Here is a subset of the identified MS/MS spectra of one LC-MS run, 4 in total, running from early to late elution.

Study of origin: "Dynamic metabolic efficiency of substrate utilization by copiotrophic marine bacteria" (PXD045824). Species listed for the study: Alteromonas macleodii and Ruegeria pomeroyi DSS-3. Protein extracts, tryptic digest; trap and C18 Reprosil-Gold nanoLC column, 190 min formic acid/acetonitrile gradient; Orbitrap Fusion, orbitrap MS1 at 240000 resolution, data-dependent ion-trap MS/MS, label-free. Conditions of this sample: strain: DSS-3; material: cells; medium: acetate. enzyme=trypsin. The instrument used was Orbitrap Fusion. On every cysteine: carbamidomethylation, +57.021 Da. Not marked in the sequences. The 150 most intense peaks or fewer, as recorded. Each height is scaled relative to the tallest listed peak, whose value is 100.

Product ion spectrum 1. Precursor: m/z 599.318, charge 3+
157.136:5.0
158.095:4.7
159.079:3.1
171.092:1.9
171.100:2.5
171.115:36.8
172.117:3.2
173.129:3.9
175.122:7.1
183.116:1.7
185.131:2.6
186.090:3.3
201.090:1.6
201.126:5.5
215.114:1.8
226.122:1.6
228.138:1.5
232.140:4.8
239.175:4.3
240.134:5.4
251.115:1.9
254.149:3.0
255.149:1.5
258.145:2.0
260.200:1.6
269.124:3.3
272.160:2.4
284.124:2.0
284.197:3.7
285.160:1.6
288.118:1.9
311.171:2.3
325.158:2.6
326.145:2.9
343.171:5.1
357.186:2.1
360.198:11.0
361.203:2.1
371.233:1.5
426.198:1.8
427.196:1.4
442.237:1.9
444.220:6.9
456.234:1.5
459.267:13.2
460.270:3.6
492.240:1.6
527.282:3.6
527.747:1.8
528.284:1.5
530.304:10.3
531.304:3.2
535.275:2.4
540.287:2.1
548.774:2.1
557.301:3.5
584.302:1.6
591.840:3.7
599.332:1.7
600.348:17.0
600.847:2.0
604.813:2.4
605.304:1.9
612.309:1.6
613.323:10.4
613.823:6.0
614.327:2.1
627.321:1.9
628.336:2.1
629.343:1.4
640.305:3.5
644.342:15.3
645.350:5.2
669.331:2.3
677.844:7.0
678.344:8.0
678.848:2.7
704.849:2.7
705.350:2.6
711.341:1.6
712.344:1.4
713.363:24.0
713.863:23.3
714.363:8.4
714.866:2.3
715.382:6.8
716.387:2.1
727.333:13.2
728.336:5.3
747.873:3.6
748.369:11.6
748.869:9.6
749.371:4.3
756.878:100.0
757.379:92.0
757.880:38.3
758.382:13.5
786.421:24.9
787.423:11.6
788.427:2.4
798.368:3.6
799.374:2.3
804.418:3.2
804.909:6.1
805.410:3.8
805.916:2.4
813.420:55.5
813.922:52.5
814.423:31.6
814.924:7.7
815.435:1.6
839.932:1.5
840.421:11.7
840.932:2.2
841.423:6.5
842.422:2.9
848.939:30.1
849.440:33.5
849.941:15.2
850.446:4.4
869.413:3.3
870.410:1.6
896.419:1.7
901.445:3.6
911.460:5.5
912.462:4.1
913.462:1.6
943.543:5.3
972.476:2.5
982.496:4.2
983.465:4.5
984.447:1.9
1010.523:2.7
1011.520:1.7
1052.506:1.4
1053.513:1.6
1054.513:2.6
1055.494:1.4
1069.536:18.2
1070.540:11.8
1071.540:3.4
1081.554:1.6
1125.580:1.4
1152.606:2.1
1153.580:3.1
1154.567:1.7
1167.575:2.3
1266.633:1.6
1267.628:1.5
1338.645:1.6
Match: VAISAERPADAANAVQGR
Match probability: 99%
Peak identities: 171.115 -> b2; 172.117 -> b2+i; 215.114 -> y2-17; 232.140 -> y2; 254.149 -> int. AIS-18; 272.160 -> int. AIS; 284.124 -> int. PAD; 284.197 -> b3; 288.118 -> int. SAE; 343.171 -> y3-17; 357.186 -> int. AER; 360.198 -> y3; 361.203 -> y3+i; 426.198 -> int. PADAA; 442.237 -> y4-17; 444.220 -> int. SAER; 459.267 -> y4; 460.270 -> y4+i; 530.304 -> y5; 531.304 -> y5+i; 535.275 -> y11(2+); 604.813 -> y12-17(2+); 613.323 -> y12(2+); 613.823 -> y12(2+)+i; 614.327 -> y12(2+)+2i; 627.321 -> y6-17; 644.342 -> y6; 645.350 -> y6+i; 677.844 -> y13(2+); 678.344 -> y13(2+)+i; 678.848 -> y13(2+)+2i; 704.849 -> y14-17(2+); 705.350 -> y14-17(2+)+i; 713.363 -> y14(2+); 713.863 -> y14(2+)+i; 714.363 -> y14(2+)+2i; 714.866 -> y14(2+)+3i; 715.382 -> y7; 716.387 -> y7+i; 747.873 -> y15-18(2+); 748.369 -> y15-17(2+); 748.869 -> y15-17(2+)+i; 749.371 -> y15-17(2+)+2i; 756.878 -> y15(2+); 757.379 -> y15(2+)+i; 757.880 -> y15(2+)+2i; 758.382 -> y15(2+)+3i; 786.421 -> y8; 787.423 -> y8+i; 788.427 -> y8+2i; 804.418 -> y16-18(2+); 804.909 -> y16-17(2+); 805.410 -> y16-17(2+)+i; 805.916 -> y16-17(2+)+2i; 813.420 -> y16(2+); 813.922 -> y16(2+)+i; 814.423 -> y16(2+)+2i; 814.924 -> y16(2+)+3i; 839.932 -> y17-18(2+); 840.421 -> y17-17(2+); 848.939 -> y17(2+); 849.440 -> y17(2+)+i; 849.941 -> y17(2+)+2i; 850.446 -> y17(2+)+3i; 901.445 -> y9; 972.476 -> y10; 1010.523 -> b10; 1011.520 -> b10+i; 1052.506 -> y11-17; 1053.513 -> y11-17+i; 1069.536 -> y11; 1070.540 -> y11+i; 1071.540 -> y11+2i; 1081.554 -> b11; 1152.606 -> b12; 1266.633 -> b13; 1267.628 -> b13+i

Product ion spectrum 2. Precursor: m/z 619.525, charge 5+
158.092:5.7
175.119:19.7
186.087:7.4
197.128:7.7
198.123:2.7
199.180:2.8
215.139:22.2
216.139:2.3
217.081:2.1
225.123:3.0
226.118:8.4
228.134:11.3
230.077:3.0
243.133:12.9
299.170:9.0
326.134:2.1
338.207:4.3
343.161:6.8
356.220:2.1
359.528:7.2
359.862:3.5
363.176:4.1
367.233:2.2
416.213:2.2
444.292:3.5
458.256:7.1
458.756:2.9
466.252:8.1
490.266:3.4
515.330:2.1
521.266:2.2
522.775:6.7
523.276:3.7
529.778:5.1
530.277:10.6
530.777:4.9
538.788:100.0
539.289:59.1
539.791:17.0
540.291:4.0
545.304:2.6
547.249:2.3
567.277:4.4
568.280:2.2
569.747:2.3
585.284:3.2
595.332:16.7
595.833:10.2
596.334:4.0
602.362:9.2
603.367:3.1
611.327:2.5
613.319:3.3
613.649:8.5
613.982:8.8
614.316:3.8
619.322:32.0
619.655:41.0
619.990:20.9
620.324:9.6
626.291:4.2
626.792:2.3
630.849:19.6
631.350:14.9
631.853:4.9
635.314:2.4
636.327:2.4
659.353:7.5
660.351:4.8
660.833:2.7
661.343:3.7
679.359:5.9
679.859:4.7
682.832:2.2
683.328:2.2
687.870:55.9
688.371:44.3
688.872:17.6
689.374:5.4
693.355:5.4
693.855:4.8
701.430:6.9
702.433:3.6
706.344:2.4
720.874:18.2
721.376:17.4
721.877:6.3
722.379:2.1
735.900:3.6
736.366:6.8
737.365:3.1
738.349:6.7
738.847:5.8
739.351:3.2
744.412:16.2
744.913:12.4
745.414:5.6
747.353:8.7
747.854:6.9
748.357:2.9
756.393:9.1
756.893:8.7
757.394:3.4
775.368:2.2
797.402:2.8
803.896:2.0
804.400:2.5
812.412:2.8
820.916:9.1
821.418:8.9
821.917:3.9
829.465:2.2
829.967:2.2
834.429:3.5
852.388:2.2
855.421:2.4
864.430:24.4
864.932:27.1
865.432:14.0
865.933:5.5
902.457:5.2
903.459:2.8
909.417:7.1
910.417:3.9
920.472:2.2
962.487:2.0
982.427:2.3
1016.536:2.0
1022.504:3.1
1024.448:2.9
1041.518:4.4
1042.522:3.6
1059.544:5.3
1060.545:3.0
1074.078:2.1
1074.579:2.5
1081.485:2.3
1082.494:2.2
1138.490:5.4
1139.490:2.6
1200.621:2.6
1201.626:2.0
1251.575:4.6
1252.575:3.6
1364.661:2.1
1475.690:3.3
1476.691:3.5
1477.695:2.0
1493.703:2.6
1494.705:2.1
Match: EIINDPQHPYTQGLINALPQQTRPGHR
Match probability: 99%
Peak identities: 158.092 -> y1-17; 175.119 -> y1; 186.087 -> int. QG; 198.123 -> int. PQ-28; 215.139 -> a2; 225.123 -> b2-18; 226.118 -> int. PQ; 228.134 -> int. IN; 230.077 -> int. ND; 243.133 -> b2; 299.170 -> int. QGL; 338.207 -> b3-18; 343.161 -> int. IND; 356.220 -> b3; 359.528 -> y9(3+); 359.862 -> y9(3+)+i; 363.176 -> int. PQH; 466.252 -> y4; 490.266 -> y8(2+); 529.778 -> y9-18(2+); 530.277 -> y9-17(2+); 530.777 -> y9-17(2+)+i; 538.788 -> y9(2+); 539.289 -> y9(2+)+i; 539.791 -> y9(2+)+2i; 540.291 -> y9(2+)+3i; 547.249 -> int. PYTQG; 567.277 -> b5-18; 568.280 -> b5-18+i; 585.284 -> b5; 595.332 -> y10(2+); 595.833 -> y10(2+)+i; 596.334 -> y10(2+)+2i; 611.327 -> int. PQQTR; 630.849 -> y11(2+); 631.350 -> y11(2+)+i; 631.853 -> y11(2+)+2i; 679.359 -> y12-17(2+); 679.859 -> y12-17(2+)+i; 687.870 -> y12(2+); 688.371 -> y12(2+)+i; 688.872 -> y12(2+)+2i; 689.374 -> y12(2+)+3i; 735.900 -> y13-17(2+); 738.349 -> b13-18(2+); 738.847 -> b13-18(2+)+i; 739.351 -> b13-18(2+)+2i; 744.412 -> y13(2+); 744.913 -> y13(2+)+i; 745.414 -> y13(2+)+2i; 747.353 -> b13(2+); 747.854 -> b13(2+)+i; 748.357 -> b13(2+)+2i; 803.896 -> b14(2+); 804.400 -> b14(2+)+i; 829.465 -> y15(2+); 829.967 -> y15(2+)+i; 834.429 -> y7-17; 962.487 -> y8-17; 1016.536 -> y18-18(2+); 1059.544 -> y9-17; 1060.545 -> y9-17+i; 1074.078 -> y19(2+); 1074.579 -> y19(2+)+i; 1475.690 -> b13-18; 1476.691 -> b13-18+i; 1477.695 -> b13-18+2i; 1493.703 -> b13; 1494.705 -> b13+i
Probable second peptide in the scan: KITDPVSGQDIVSAGIVR, charge 3, m/z 619.01; its peaks: 444.292 -> y4; 515.330 -> y5; 602.362 -> y6; 701.430 -> y7; 1041.518 -> b10

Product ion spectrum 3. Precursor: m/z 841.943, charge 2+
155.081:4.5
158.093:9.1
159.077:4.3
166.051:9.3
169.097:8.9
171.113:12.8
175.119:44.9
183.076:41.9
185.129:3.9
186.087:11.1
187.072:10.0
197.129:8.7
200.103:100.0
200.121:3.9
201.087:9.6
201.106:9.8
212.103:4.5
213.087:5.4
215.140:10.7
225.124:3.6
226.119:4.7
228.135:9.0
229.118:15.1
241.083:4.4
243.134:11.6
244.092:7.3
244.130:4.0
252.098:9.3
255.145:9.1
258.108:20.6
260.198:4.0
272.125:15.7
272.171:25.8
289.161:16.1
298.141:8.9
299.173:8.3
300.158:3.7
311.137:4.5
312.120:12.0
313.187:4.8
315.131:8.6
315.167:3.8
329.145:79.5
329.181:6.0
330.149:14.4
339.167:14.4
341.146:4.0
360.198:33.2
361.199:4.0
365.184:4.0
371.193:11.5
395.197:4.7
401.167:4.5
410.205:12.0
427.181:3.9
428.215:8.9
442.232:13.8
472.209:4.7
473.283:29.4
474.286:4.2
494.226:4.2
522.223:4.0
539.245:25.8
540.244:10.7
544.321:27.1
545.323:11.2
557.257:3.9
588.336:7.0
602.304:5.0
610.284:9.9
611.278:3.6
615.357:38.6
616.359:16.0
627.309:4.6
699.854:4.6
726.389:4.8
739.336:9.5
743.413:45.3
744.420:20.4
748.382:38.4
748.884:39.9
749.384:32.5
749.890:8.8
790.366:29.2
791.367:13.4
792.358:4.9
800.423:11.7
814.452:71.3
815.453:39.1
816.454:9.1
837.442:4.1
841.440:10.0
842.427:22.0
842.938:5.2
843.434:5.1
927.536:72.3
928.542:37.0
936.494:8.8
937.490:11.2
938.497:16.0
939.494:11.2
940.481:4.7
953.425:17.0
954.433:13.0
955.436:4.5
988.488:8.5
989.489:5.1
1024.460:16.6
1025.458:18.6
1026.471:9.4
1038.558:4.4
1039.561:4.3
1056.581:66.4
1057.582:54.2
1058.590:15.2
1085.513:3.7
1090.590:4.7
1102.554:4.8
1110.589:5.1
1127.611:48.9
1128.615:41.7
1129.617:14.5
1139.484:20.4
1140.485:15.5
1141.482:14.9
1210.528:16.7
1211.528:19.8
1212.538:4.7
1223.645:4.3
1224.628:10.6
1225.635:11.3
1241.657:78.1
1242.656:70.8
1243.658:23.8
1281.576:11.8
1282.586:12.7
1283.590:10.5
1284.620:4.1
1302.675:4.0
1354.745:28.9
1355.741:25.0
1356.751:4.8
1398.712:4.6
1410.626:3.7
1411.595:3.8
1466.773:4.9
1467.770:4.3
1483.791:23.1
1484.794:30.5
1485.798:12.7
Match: AQELNAELAQAALANR
Match probability: 99%
Peak identities: 158.093 -> y1-17; 175.119 -> y1; 183.076 -> b2-17; 185.129 -> int. LA; 186.087 -> int. NA; 200.103 -> b2; 201.087 -> int. AE; 201.106 -> b2+i; 215.140 -> int. EL-28; 225.124 -> int. EL-18; 228.135 -> int. LN; 243.134 -> int. EL; 258.108 -> int. QE; 289.161 -> y2; 299.173 -> int. LNA; 311.137 -> b3-18; 312.120 -> b3-17; 313.187 -> int. LAQ; 315.131 -> int. NAE; 329.145 -> b3; 330.149 -> b3+i; 360.198 -> y3; 361.199 -> y3+i; 371.193 -> int. QEL; 428.215 -> int. ELNA; 442.232 -> b4; 473.283 -> y4; 474.286 -> y4+i; 539.245 -> b5-17; 540.244 -> b5-17+i; 544.321 -> y5; 545.323 -> y5+i; 610.284 -> b6-17; 615.357 -> y6; 616.359 -> y6+i; 627.309 -> b6; 726.389 -> y7-17; 743.413 -> y7; 744.420 -> y7+i; 814.452 -> y8; 815.453 -> y8+i; 816.454 -> y8+2i; 927.536 -> y9; 928.542 -> y9+i; 940.481 -> b9; 1038.558 -> y10-18; 1039.561 -> y10-18+i; 1056.581 -> y10; 1057.582 -> y10+i; 1058.590 -> y10+2i; 1110.589 -> y11-17; 1127.611 -> y11; 1128.615 -> y11+i; 1129.617 -> y11+2i; 1223.645 -> y12-18; 1224.628 -> y12-17; 1225.635 -> y12-17+i; 1241.657 -> y12; 1242.656 -> y12+i; 1243.658 -> y12+2i; 1354.745 -> y13; 1355.741 -> y13+i; 1356.751 -> y13+2i; 1466.773 -> y14-17; 1467.770 -> y14-17+i; 1483.791 -> y14; 1484.794 -> y14+i; 1485.798 -> y14+2i
Probable second peptide in the scan: GDVEAADAYGMSGWPR, charge 2, m/z 841.37; its peaks: 272.125 -> b3; 272.171 -> y2; 401.167 -> b4; 602.304 -> y5; 790.366 -> y7; 953.425 -> y8; 1024.460 -> y9; 1210.528 -> y11

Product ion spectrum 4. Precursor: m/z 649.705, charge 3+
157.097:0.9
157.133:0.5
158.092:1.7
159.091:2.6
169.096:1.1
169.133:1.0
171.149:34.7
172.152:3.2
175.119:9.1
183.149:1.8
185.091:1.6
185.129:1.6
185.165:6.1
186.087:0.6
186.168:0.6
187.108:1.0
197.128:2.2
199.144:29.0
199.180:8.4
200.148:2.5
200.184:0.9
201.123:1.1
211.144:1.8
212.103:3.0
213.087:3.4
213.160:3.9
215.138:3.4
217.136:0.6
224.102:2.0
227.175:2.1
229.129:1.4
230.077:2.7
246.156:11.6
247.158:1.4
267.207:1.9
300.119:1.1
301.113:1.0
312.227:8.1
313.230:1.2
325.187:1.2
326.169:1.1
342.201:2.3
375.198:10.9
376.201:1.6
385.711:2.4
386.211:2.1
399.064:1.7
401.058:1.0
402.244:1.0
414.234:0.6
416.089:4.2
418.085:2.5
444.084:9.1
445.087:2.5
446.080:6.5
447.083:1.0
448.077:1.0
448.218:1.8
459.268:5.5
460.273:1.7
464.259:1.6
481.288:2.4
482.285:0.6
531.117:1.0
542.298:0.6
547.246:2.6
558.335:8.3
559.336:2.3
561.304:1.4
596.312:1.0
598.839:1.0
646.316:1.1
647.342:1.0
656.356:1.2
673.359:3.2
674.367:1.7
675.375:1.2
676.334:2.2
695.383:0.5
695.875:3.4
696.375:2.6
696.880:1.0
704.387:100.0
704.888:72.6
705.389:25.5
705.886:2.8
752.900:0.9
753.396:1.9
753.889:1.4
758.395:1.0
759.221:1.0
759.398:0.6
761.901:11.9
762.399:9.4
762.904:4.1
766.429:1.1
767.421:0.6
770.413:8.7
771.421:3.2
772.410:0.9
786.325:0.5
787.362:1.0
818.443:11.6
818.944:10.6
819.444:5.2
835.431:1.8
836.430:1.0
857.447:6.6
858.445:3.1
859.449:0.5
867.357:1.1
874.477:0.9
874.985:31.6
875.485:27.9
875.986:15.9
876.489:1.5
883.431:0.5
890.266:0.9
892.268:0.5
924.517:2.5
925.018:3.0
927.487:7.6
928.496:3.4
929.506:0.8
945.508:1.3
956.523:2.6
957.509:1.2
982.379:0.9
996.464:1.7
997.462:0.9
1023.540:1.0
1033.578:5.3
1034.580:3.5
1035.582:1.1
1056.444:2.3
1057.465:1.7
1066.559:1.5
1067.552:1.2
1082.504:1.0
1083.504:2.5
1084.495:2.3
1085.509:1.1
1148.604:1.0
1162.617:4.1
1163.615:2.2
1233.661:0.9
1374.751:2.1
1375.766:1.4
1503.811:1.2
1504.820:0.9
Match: VVLIDPNIRPALVGDEAR
Match probability: 99%
Peak identities: 157.097 -> int. VG; 157.133 -> int. AL-28; 158.092 -> y1-17; 169.096 -> int. PA; 171.149 -> a2; 172.152 -> a2+i; 175.119 -> y1; 185.091 -> int. DP-28; 185.129 -> int. AL; 185.165 -> int. VL-28; 186.168 -> int. VL-28+i; 199.144 -> b2; 199.180 -> int. LI-28; 200.148 -> b2+i; 200.184 -> int. LI-28+i; 212.103 -> int. PN; 213.087 -> int. DP; 213.160 -> int. VL; 227.175 -> int. LI; 229.129 -> y2-17; 246.156 -> y2; 247.158 -> y2+i; 312.227 -> b3; 313.230 -> b3+i; 325.187 -> int. PNI; 326.169 -> int. IDP; 342.201 -> int. LID; 375.198 -> y3; 376.201 -> y3+i; 481.288 -> int. PNIR; 542.298 -> y10(2+); 547.246 -> y5; 598.839 -> y11(2+); 646.316 -> y6; 647.342 -> y12-17(2+); 695.383 -> y13-18(2+); 695.875 -> y13-17(2+); 696.375 -> y13-17(2+)+i; 696.880 -> y13-17(2+)+2i; 704.387 -> y13(2+); 704.888 -> y13(2+)+i; 705.389 -> y13(2+)+2i; 705.886 -> y13(2+)+3i; 752.900 -> y14-18(2+); 761.901 -> y14(2+); 762.399 -> y14(2+)+i; 762.904 -> y14(2+)+2i; 818.443 -> y15(2+); 818.944 -> y15(2+)+i; 819.444 -> y15(2+)+2i; 874.985 -> y16(2+); 875.485 -> y16(2+)+i; 875.986 -> y16(2+)+2i; 876.489 -> y16(2+)+3i; 924.517 -> y17(2+); 925.018 -> y17(2+)+i; 927.487 -> y9; 928.496 -> y9+i; 929.506 -> y9+2i; 1066.559 -> y10-17